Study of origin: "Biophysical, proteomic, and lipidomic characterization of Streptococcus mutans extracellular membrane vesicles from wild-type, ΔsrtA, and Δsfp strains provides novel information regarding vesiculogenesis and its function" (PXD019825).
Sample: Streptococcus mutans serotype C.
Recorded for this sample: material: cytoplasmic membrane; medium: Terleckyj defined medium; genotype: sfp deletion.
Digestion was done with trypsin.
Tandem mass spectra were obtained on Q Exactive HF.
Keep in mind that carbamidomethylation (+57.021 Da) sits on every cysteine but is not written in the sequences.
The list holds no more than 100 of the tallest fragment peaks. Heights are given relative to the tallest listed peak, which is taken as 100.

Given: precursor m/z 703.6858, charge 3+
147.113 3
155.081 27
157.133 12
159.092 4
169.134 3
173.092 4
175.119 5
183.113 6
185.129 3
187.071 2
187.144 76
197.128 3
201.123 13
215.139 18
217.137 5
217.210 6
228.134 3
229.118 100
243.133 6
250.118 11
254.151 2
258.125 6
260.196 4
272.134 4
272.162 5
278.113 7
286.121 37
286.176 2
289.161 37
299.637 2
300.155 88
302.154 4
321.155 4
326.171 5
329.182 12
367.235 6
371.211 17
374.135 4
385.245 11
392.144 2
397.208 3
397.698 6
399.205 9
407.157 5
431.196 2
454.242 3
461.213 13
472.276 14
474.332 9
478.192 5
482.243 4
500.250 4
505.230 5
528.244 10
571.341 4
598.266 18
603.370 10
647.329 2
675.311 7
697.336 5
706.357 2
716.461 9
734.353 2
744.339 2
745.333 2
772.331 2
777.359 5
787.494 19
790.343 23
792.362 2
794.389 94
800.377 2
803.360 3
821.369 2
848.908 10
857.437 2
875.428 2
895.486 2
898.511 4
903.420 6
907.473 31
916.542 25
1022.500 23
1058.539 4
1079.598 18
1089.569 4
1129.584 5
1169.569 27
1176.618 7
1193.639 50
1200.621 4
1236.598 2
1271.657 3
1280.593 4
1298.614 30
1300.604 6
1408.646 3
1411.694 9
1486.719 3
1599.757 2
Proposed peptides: {"IDAIPGMIEFDIPVHGDNR": "99%"}
Mods: none
Monoisotopic mass: 2108.0361 Da
Precursor mass error: -0.2 ppm
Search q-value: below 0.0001
Peak assignments:
155.081  int(PG)
157.133  int(AI-28)
169.134  int(PV-28)
175.119  y1
185.129  int(AI)
187.071  int(DA)
197.128  int(PV)
201.123  a2
229.118  b2
243.133  int(IE)
272.134  y2-17
272.162  a3
286.121  int(PGM)
289.161  y2
299.637  y5^2+
300.155  b3
302.154  int(GMI)
326.171  int(DIP)
374.135  int(EFD-18)
392.144  int(EFD)
397.208  int(DAIP)
397.698  y7^2+
399.205  int(IPGM)
431.196  int(GMIE)
454.242  y8^2+
461.213  y4
505.230  int(IEFD)
598.266  y5
675.311  int(PGMIEF)
697.336  y6
706.357  y12^2+
777.359  y7-17
794.389  y7
800.377  y14^2+
848.908  y15^2+
907.473  y8
1022.500  y9
1169.569  y10
1280.593  y11-18
1298.614  y11
1411.694  y12
1599.757  y14
Looks chimeric with: TINYEAIETLLK [z=2] - y1 147.113, b2 215.139, y2 260.196, b3 329.182, y5 603.370, y7 787.494, y9 1079.598, y10 1193.639